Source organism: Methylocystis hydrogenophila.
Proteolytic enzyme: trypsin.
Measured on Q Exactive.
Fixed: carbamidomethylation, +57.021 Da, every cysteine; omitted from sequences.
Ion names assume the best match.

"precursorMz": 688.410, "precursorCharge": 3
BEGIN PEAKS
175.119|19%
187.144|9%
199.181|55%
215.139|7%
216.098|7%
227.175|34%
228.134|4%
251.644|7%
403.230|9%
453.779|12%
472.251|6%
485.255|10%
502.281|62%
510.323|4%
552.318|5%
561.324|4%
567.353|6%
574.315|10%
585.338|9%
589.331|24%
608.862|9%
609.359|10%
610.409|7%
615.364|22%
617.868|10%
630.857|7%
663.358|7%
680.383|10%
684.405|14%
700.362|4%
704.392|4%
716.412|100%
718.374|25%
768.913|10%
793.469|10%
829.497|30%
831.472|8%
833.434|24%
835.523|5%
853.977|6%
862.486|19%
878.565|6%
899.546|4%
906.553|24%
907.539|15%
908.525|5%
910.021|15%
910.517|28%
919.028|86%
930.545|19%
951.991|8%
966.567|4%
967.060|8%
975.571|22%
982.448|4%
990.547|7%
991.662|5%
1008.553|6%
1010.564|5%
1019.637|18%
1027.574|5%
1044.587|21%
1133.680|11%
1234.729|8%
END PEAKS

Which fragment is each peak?
m/z 175.119: y1
m/z 502.281: y4
m/z 251.644: y4(2+)
m/z 615.364: y5
m/z 716.412: y6
m/z 829.497: y7
m/z 930.545: y8
m/z 1044.587: y9
m/z 862.486: y15(2+)
m/z 919.028: y16(2+)
m/z 975.571: y17(2+)
m/z 227.175: b2
m/z 610.409: b5
m/z 835.523: b7
m/z 906.553: b8
m/z 453.779: b8(2+)
m/z 1019.637: b9
m/z 510.323: b9(2+)
m/z 1133.680: b10
m/z 1234.729: b11
m/z 617.868: b11(2+)
m/z 485.255: y4-17
m/z 853.977: y15-17(2+)
m/z 910.021: y16-18(2+)
m/z 910.517: y16-17(2+)
m/z 966.567: y17-18(2+)
m/z 967.060: y17-17(2+)
m/z 608.862: b11-18(2+)
m/z 609.359: b11-17(2+)
m/z 199.181: a2
m/z 187.144: internal TL-28
m/z 215.139: internal TL
m/z 216.098: internal NT
m/z 228.134: internal LN

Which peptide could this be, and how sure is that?
ILLNRPQALNTLTLPMVR (confidence 99%)

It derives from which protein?
3-hydroxyisobutyryl-CoA hydrolase (EHO51_11175, A0A3G8M7J0, Methylocystis rosea), residues 14 to 31; number of other genes with the same peptide: 1.